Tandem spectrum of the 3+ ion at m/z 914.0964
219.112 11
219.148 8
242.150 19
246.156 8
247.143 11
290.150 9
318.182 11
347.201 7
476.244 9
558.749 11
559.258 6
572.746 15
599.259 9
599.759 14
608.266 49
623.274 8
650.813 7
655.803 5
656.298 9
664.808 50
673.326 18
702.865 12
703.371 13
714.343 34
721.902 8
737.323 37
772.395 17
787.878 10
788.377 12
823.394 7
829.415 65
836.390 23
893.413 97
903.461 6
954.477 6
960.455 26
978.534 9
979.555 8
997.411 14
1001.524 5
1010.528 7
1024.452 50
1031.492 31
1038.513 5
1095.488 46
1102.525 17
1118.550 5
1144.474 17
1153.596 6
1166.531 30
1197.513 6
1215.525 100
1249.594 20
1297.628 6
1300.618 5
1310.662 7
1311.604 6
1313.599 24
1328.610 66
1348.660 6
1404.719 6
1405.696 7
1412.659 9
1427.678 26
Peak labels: y2 +AR (246.156) | y3 +T (347.201) | y4 +E (476.244) | y5 +M[Oxidation] (623.274) | y6 +N (737.323) | y7 +V (836.390) | y8 +G (893.413) | y9 +M (1024.452) | y10 +A (1095.488) | y11 +A (1166.531) | y12 +F (1313.599) | y13 +V (1412.659) | b9 (997.411) | b10^2+ +F (572.746) | b11 +A (1215.525) | b11^2+ (608.266) | b12 +I (1328.610) | b12^2+ (664.808) | b13 +V (1427.678) | b13^2+ (714.343) | b14^2+ +F (787.878) | b15^2+ +A (823.394) | y6-CH4SO (673.326) | y7-CH4SO (772.395) | y8-CH4SO (829.415) | y9-CH4SO (960.455) | y10-CH4SO (1031.492) | y11-CH4SO (1102.525) | y12-CH4SO (1249.594) | y13-CH4SO (1348.660) | b11-H2O (1197.513) | b11-H2O^2+ (599.259) | b11-NH3^2+ (599.759) | b12-H2O^2+ (655.803) | b12-NH3^2+ (656.298) | a12 (1300.618) | internal FA (219.112) | internal VF-CO (219.148) | internal VF (247.143) | internal FAA (290.150) | internal VFA (318.182) | b14^2+ 13C (788.377)
Sequences that fit:
1. SVLDSHEDNFAIVFAAMGVNM[Oxidation]ETAR (0.99)
Mods: oxidation on M21 | Precursor error: +1.5 ppm | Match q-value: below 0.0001 | Species: Nasonia vitripennis | Stretches of unproven order: S1-N9, A24-R25

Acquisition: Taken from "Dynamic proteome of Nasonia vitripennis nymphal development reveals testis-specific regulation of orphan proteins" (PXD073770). The sample material stems from Nasonia vitripennis. Proteolysis was carried out with trypsin. The instrument in this experiment was Q Exactive HF.